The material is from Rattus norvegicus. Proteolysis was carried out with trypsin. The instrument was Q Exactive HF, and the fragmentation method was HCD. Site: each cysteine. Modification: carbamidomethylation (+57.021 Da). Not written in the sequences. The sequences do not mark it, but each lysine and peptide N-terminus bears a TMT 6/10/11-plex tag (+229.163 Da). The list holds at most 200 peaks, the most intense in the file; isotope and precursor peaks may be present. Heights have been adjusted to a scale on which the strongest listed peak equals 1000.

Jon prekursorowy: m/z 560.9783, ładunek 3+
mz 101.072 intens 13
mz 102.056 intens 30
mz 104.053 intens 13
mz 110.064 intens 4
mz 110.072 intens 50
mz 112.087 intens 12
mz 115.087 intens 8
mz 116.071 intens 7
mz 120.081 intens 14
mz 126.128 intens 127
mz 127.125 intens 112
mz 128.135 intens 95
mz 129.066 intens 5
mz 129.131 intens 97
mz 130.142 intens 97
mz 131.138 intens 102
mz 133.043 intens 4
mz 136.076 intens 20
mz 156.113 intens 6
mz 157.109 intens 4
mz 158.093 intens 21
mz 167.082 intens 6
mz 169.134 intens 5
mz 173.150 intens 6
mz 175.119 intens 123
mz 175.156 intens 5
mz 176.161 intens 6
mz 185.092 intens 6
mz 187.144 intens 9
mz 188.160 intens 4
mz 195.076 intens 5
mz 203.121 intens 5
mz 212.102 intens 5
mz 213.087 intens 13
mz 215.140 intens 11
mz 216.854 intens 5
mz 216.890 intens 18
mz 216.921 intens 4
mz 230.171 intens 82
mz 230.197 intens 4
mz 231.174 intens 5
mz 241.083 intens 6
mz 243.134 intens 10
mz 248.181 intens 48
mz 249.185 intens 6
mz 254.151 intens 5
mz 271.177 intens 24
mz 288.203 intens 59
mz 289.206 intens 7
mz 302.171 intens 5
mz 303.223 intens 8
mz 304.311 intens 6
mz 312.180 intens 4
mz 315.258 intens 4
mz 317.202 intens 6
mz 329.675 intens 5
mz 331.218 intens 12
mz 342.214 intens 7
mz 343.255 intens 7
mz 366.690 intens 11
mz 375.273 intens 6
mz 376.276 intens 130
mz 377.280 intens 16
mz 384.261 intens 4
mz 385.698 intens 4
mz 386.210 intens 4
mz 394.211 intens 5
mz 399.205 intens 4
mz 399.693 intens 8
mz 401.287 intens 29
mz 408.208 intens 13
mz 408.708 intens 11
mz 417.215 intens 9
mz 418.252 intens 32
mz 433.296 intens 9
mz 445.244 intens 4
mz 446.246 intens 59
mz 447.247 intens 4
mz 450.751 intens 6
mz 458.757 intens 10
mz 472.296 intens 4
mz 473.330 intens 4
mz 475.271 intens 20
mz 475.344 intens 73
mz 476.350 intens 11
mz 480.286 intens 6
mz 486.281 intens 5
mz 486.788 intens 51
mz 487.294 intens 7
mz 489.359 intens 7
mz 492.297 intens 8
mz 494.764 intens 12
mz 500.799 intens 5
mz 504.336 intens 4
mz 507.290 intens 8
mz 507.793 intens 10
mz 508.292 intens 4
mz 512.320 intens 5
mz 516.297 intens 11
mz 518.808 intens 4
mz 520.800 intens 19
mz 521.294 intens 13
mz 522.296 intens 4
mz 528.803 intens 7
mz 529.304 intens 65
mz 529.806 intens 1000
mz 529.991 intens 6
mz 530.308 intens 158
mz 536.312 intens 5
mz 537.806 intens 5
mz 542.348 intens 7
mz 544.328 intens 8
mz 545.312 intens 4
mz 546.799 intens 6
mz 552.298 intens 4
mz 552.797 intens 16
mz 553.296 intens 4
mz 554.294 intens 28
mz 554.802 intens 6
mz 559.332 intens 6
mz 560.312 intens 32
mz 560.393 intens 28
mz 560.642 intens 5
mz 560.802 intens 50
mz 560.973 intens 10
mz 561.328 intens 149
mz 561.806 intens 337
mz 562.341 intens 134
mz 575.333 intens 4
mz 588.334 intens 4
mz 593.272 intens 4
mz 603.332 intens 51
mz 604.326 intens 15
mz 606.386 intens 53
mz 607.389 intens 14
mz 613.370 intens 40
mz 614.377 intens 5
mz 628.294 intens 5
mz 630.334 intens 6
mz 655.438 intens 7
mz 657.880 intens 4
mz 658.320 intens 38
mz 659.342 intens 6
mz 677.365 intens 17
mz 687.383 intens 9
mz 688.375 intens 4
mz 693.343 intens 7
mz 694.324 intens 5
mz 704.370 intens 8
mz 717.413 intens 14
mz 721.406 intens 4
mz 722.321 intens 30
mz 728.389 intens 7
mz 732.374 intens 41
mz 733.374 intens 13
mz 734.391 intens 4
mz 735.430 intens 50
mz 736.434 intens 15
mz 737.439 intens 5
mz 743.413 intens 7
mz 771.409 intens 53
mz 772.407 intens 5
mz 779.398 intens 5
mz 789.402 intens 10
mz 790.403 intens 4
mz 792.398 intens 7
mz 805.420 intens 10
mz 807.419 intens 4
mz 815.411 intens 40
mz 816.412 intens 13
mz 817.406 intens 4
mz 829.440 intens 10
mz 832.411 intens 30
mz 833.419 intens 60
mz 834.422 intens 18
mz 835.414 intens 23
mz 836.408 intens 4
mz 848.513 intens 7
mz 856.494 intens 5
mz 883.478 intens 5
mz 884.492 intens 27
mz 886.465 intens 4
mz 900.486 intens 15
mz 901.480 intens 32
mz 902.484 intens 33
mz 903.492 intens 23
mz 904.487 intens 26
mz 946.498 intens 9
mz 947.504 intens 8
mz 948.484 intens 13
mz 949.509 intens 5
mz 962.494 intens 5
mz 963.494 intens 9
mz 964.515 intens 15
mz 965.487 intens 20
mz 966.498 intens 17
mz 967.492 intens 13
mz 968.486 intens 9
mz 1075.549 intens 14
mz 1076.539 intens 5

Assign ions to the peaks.
101.07 (Q immonium); 102.06 (E immonium); 104.05 (M immonium); 126.13 (tag reporter); 127.13 (tag reporter); 128.14 (tag reporter); 129.13 (tag reporter); 130.14 (tag reporter); 131.14 (tag reporter); 230.17 (whole tag); 231.17 (whole tag M+1); 317.20 (b1); 376.28 (y1); 377.28 (y1 M+1); 418.25 (b2); 475.27 (b3); 475.34 (y2); 476.35 (y2 M+1); 575.33 (a4); 603.33 (b4); 606.39 (y3); 607.39 (y3 M+1); 717.41 (y4-H2O); 732.37 (b5); 733.37 (b5 M+1); 735.43 (y4); 736.43 (y4 M+1); 737.44 (y4 M+2); 815.41 (b6-H2O); 816.41 (b6-H2O M+1); 833.42 (b6); 834.42 (b6 M+1); 848.51 (y5); 946.50 (b7); 947.50 (b7 M+1); 1075.55 (b8)

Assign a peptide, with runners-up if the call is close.
STGQETIEMVK - 99%

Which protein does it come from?
Desmocollin 2 (Dsc2, D3ZJR7), residues 778 to 788.

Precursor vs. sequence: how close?
Referenced to the computed m/z of 560.9796, the error is -2.3 ppm.